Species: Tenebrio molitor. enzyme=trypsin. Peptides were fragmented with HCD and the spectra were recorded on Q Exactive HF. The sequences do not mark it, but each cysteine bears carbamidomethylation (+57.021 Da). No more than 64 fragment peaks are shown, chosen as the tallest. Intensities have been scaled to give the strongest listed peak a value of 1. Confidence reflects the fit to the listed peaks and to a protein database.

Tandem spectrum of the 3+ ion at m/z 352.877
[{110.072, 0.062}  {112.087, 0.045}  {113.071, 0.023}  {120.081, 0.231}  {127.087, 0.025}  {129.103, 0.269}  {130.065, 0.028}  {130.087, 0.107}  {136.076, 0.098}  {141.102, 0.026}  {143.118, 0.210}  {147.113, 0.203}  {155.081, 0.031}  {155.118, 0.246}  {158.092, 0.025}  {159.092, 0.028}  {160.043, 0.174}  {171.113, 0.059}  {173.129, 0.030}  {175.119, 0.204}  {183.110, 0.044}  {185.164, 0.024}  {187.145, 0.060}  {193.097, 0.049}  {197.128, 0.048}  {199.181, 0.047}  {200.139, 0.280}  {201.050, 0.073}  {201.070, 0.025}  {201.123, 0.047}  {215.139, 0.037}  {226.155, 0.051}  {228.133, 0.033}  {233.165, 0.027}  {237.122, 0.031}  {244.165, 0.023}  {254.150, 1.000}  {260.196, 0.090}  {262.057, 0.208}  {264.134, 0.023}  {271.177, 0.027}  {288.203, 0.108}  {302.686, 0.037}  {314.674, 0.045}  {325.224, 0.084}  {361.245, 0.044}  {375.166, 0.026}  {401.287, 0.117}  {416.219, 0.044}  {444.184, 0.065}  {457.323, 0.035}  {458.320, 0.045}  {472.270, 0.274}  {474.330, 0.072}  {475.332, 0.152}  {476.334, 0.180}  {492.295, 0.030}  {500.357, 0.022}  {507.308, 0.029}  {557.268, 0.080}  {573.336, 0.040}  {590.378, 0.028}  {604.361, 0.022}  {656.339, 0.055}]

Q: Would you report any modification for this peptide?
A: The answer is no.

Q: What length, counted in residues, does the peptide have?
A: It has 9 residues.

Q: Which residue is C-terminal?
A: R, arginine.

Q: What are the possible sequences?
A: IGRDDVLIR 0.99

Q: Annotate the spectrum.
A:
y8++	472.270
a2	143.118
y1	175.119
y3	401.287
y2	288.203
b5	557.268
b2	171.113
b6	656.339
imm(R-NH3)	112.087
y2-NH3	271.177
y1-NH3	158.092
y4	500.357

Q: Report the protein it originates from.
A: AMP-dependent synthetase/ligase domain-containing protein (GEV33_008988, A0A8J6LB33), residues 445 to 453.

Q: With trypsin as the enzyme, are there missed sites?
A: Missed sites: 1, after R3.

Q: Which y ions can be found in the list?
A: y1, y2, y3, y4 and y8.

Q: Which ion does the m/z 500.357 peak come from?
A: The ion at m/z 500.357 is y4, corresponding to the last 4 residues (VLIR), charge 1+.